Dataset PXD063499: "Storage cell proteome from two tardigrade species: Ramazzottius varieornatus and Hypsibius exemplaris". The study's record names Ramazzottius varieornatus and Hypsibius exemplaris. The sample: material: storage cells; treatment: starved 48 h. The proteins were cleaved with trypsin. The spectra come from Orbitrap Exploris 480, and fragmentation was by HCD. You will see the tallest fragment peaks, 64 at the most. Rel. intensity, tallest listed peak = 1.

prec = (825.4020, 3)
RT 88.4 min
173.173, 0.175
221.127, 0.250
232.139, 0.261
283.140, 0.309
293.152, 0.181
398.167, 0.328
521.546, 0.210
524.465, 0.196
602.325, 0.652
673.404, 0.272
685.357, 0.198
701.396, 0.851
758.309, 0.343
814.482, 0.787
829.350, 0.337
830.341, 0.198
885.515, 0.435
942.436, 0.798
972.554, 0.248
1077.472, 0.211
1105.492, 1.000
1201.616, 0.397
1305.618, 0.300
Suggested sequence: YDAGDHVAIYPANDSALVEQIGR
Reliability: 0.99
Competing matches: none
Elemental formula: C108H164N30O37 | Theoretical neutral mass: 2473.1874 Da | Mass error: -1.3 ppm | Intensity explained: 80% | From protein: NADPH--cytochrome P450 reductase (RvY_14527-1, A0A1D1VRN2) | Protein positions: 329-351 | Organism: Ramazzottius varieornatus | Observed mass: 2473.184 Da
Annotation:
173.173, 0.175 ?
221.127, 0.250 ?
232.139, 0.261 y(2)
283.140, 0.309 internal PAN
293.152, 0.181 y(5)-NH3++
398.167, 0.328 internal PAND
521.546, 0.210 ?
524.465, 0.196 ?
602.325, 0.652 y(5)
673.404, 0.272 ?
685.357, 0.198 y(13)++
701.396, 0.851 y(6)
758.309, 0.343 b(7)
814.482, 0.787 y(7)
829.350, 0.337 b(8)
830.341, 0.198 ?
885.515, 0.435 y(8)
942.436, 0.798 b(9)
972.554, 0.248 y(9)
1077.472, 0.211 ?
1105.492, 1.000 b(10)
1201.616, 0.397 y(11)
1305.618, 0.300 ?